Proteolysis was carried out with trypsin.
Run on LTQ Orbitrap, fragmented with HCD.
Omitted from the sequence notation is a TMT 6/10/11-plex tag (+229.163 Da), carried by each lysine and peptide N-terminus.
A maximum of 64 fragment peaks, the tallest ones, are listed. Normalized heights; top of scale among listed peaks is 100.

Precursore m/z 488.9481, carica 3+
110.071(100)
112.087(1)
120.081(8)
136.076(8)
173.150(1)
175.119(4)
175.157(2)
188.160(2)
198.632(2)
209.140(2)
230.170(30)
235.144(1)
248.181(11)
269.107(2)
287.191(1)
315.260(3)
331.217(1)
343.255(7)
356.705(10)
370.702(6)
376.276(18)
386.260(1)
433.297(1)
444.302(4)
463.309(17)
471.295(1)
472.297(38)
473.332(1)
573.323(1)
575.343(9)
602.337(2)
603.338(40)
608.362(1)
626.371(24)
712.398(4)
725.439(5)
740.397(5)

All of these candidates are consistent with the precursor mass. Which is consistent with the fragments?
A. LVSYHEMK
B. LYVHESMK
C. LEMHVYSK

Option C, LEMHVYSK.

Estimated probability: 0.99
Labelled peaks:
110.071 → H immonium
136.076 → Y immonium
230.170 → cleaved tag
269.107 → internal-MH
315.260 → a1+
343.255 → b1+
370.702 → b4++
376.276 → y1+
444.302 → a2+
463.309 → y2+
472.297 → b2+
575.343 → a3+
603.338 → b3+
608.362 → y3-H2O+
626.371 → y3+
712.398 → a4+
725.439 → y4+
740.397 → b4+